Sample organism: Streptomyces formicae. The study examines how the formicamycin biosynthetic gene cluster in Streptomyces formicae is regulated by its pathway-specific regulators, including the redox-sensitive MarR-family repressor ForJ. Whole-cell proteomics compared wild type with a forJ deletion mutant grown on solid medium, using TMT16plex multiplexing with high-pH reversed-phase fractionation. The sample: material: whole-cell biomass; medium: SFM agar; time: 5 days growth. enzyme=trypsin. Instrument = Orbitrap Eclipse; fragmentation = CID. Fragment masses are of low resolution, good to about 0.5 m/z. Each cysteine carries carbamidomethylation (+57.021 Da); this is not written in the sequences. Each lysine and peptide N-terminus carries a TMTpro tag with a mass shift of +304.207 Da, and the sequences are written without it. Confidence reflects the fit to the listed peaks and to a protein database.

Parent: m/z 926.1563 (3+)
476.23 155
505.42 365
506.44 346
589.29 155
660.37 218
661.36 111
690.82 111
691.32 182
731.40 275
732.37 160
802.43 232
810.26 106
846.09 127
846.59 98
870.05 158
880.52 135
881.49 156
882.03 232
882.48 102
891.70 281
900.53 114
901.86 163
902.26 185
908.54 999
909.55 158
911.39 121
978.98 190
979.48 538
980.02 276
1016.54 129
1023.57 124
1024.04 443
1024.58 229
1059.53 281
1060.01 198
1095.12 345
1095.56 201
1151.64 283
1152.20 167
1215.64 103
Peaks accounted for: 476.23 = y4 | 589.29 = y5 | 660.37 = y6 | 661.36 = y6 iso1 | 731.40 = y7 | 732.37 = y7 iso1 | 802.43 = y8 | 810.26 = b12++ | 1016.54 = y10 | 1024.04 = b17++ | 1059.53 = b18++ | 1215.64 = y13
What it could be:
1. TTQIFMASTLYGAATLAAALDADR: high
Modifications: only the fixed ones; Formula: C116[13C]7H199N29[15N]2O39S; Mass error: +1.2 ppm; Bonds covered: 8 of 23; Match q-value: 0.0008; Protein match: Uncharacterized protein (KY5_4994c, A0A291QEH9); Organism: Streptomyces formicae; Precursor neutral mass: 2775.447 Da; Stretches of unproven order: T1-Y11, T15-L16, D21-R24